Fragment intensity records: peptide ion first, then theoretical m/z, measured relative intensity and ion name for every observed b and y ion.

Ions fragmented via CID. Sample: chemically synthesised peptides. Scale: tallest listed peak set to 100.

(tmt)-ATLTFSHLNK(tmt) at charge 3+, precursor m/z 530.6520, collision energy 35
	ion 490.319: 100 [y2]
	ion 603.403: 66 [y3]
	ion 850.487: 46 [b6]
	ion 494.277: 39 [b7 2+]
	ion 550.819: 26 [b8 2+]
	ion 607.840: 19 [b9 2+]
	ion 370.734: 16 [y4 2+]
	ion 763.455: 16 [b5]
	ion 376.276: 15 [y1]
	ion 616.387: 14 [b4]
	ion 515.339: 11 [b3]
	ion 414.250: 7 [y5 2+]
	ion 740.462: 5 [y4]
	ion 487.785: 2 [y6 2+]
	ion 645.374: 2 [y9 2+]
	ion 827.494: 2 [y5]
	ion 301.207: 1 [b1]
	ion 402.255: 1 [b2]
	ion 987.546: 1 [b7]

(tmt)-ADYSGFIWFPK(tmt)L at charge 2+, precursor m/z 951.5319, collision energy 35
	ion 586.413: 100 [y3]
	ion 885.985: 71 [b11 2+]
	ion 919.560: 66 [y5]
	ion 983.504: 57 [b7]
	ion 1316.651: 56 [b9]
	ion 870.419: 52 [b6]
	ion 733.481: 46 [y4]
	ion 1169.583: 43 [b8]
	ion 416.234: 28 [b2]
	ion 1032.644: 17 [y6]
	ion 1486.830: 17 [y10]
	ion 723.351: 15 [b5]
	ion 666.330: 13 [b4]
	ion 1236.734: 10 [y8]
	ion 579.298: 9 [b3]
	ion 743.918: 8 [y10 2+]
	ion 1323.766: 8 [y9]
	ion 489.360: 6 [y2]
	ion 801.432: 5 [y11 2+]
	ion 1179.713: 5 [y7]
	ion 301.207: 4 [b1]
	ion 1601.857: 4 [y11]
	ion 1413.704: 1 [b10]

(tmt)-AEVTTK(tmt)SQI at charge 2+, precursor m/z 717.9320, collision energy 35
	ion 652.385: 100 [b8 2+]
	ion 544.839: 56 [b6 2+]
	ion 430.250: 42 [b2]
	ion 906.546: 41 [y6]
	ion 588.355: 34 [b7 2+]
	ion 1005.614: 32 [y7]
	ion 529.318: 24 [b3]
	ion 1134.657: 23 [y8]
	ion 630.366: 21 [b4]
	ion 805.498: 18 [y5]
	ion 301.207: 13 [b1]
	ion 731.414: 7 [b5]
	ion 567.832: 3 [y8 2+]
	ion 1088.672: 3 [b6]
	ion 1175.704: 2 [b7]
	ion 403.253: 1 [y5 2+]
	ion 503.311: 1 [y7 2+]

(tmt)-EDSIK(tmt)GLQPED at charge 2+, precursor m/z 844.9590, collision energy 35
	ion 665.856: 100 [y10 2+]
	ion 778.440: 60 [b10 2+]
	ion 601.283: 17 [y5]
	ion 1329.778: 13 [b8]
	ion 474.240: 12 [b2]
	ion 1215.678: 11 [y9]
	ion 1201.719: 7 [b7]
	ion 1330.705: 7 [y10]
	ion 360.140: 6 [y3]
	ion 516.310: 5 [b5 2+]
	ion 544.821: 5 [b6 2+]
	ion 1015.562: 5 [y7]
	ion 1031.614: 4 [b5]
	ion 561.272: 3 [b3]
	ion 674.356: 3 [b4]
	ion 1088.635: 3 [b6]
	ion 359.213: 2 [b1]
	ion 658.304: 2 [y6]
	ion 713.919: 2 [b9 2+]
	ion 608.343: 1 [y9 2+]
	ion 1128.646: 1 [y8]

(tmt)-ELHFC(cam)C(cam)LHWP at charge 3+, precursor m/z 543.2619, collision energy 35
	ion 663.818: 100 [b8 2+]
	ion 756.858: 15 [b9 2+]
	ion 595.288: 8 [b7 2+]
	ion 609.356: 7 [b3]
	ion 302.150: 5 [y2]
	ion 305.182: 5 [b3 2+]
	ion 359.213: 5 [b1]
	ion 472.297: 5 [b2]
	ion 510.215: 4 [y7 2+]
	ion 635.286: 4 [y9 2+]
	ion 378.716: 2 [b4 2+]
	ion 458.731: 2 [b5 2+]
	ion 712.324: 2 [y5]
	ion 872.354: 2 [y6]
	ion 1189.570: 2 [b7]
	ion 436.681: 1 [y6 2+]
	ion 578.744: 1 [y8 2+]

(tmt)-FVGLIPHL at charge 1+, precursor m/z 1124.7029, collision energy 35
	ion 759.497: 100 [b5]
	ion 646.413: 43 [b4]
	ion 993.608: 14 [b7]
	ion 533.328: 12 [b3]
	ion 476.307: 3 [b2]
	ion 377.239: 2 [b1]
	ion 748.472: 2 [y7]
	ion 366.214: 1 [y3]
	ion 649.403: 1 [y6]

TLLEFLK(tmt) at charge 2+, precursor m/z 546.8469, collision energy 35
	ion 376.276: 100 [y1]
	ion 489.360: 51 [y2]
	ion 636.428: 42 [y3]
	ion 717.418: 31 [b6]
	ion 457.266: 21 [b4]
	ion 604.334: 21 [b5]
	ion 765.471: 21 [y4]
	ion 439.781: 18 [y5 2+]
	ion 878.555: 14 [y5]
	ion 215.139: 9 [b2]
	ion 328.223: 5 [b3]
	ion 496.323: 4 [y6 2+]
	ion 383.239: 1 [y4 2+]

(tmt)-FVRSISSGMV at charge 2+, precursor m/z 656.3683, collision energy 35
	ion 597.829: 100 [b9 2+]
	ion 532.309: 99 [b8 2+]
	ion 1063.610: 32 [b8]
	ion 935.498: 22 [y9]
	ion 632.408: 21 [b3]
	ion 377.239: 14 [b1]
	ion 503.798: 14 [b7 2+]
	ion 460.282: 13 [b6 2+]
	ion 476.307: 13 [b2]
	ion 836.429: 12 [y8]
	ion 832.524: 9 [b5]
	ion 1194.650: 9 [b9]
	ion 416.766: 8 [b5 2+]
	ion 919.556: 8 [b6]
	ion 249.127: 5 [y2]
	ion 719.440: 5 [b4]
	ion 1006.588: 5 [b7]
	ion 480.212: 4 [y5]
	ion 393.180: 3 [y4]

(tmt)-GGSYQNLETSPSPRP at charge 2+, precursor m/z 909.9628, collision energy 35
	ion 852.431: 100 [b14 2+]
	ion 1078.537: 81 [b8]
	ion 741.389: 75 [y7]
	ion 836.410: 44 [b6]
	ion 1266.616: 38 [b10]
	ion 949.494: 31 [b7]
	ion 870.432: 28 [y8]
	ion 1179.584: 28 [b9]
	ion 722.367: 27 [b5]
	ion 640.341: 25 [y6]
	ion 1097.559: 24 [y10]
	ion 553.309: 22 [y5]
	ion 1450.701: 19 [b12]
	ion 983.516: 18 [y9]
	ion 431.245: 13 [b3]
	ion 594.308: 13 [b4]
	ion 1225.617: 11 [y11]
	ion 1388.680: 9 [y12]
	ion 1532.734: 8 [y14]
	ion 369.224: 7 [y3]
	ion 694.844: 7 [y12 2+]
	ion 1475.713: 7 [y13]
	ion 344.213: 5 [b2]
	ion 456.257: 4 [y4]
	ion 287.192: 2 [b1]
	ion 1547.754: 1 [b13]